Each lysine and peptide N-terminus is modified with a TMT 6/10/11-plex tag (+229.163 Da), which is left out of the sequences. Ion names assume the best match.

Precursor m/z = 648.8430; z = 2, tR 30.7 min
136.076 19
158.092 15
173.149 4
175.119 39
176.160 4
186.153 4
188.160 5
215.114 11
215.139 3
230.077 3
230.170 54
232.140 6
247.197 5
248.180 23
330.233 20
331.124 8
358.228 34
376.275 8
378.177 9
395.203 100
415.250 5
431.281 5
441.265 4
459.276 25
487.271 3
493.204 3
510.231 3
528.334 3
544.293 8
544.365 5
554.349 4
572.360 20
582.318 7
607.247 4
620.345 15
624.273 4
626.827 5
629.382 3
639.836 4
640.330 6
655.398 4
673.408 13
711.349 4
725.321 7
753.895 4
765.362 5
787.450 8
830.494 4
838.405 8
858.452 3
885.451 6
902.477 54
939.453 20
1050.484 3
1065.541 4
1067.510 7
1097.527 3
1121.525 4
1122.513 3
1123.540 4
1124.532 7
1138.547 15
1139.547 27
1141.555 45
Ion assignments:
| m/z | ion |
|---|---|
| 175.119 | y1 |
| 232.140 | y2 |
| 395.203 | y3 |
| 510.231 | y4 |
| 624.273 | y5 |
| 725.321 | y6 |
| 838.405 | y7 |
| 939.453 | y8 |
| 358.228 | b1 |
| 459.276 | b2 |
| 572.360 | b3 |
| 673.408 | b4 |
| 787.450 | b5 |
| 902.477 | b6 |
| 1065.541 | b7 |
| 158.092 | y1-NH3 |
| 215.114 | y2-NH3 |
| 378.177 | y3-NH3 |
| 493.204 | y4-NH3 |
| 607.247 | y5-NH3 |
| 441.265 | b2-H2O |
| 554.349 | b3-H2O |
| 655.398 | b4-H2O |
| 885.451 | b6-NH3 |
| 330.233 | a1 |
| 431.281 | a2 |
| 544.365 | a3 |
| 639.836 | precursor-H2O^2 |
| 640.330 | precursor-NH3^2 |
| 215.139 | TL internal |
| 230.077 | ND internal |
| 331.124 | TND internal |
| 136.076 | imm. Y |
| 230.170 | cleaved tag |
Proposed sequence: QTLTNDYGR
Probability: 0.99
Calculated mass: 1295.6673 Da | Error: +3.2 ppm | Backbone bonds with an ion: 8 of 8 | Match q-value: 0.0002 | Protein match: Lamin-B receptor (LBR, Q8MLV1) | Position in protein: 458-466 | Taxon: Drosophila melanogaster

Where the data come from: The sample analysed here came from Drosophila melanogaster. Recorded for this sample: run type: fraction series; strain: w1118; material: thorax (skeletal muscle), male; mixed conditions: age 1 week and 8 weeks; fraction: 10. The proteins were cleaved with trypsin. Spectra were acquired by HCD fragmentation; the instrument was Orbitrap Fusion.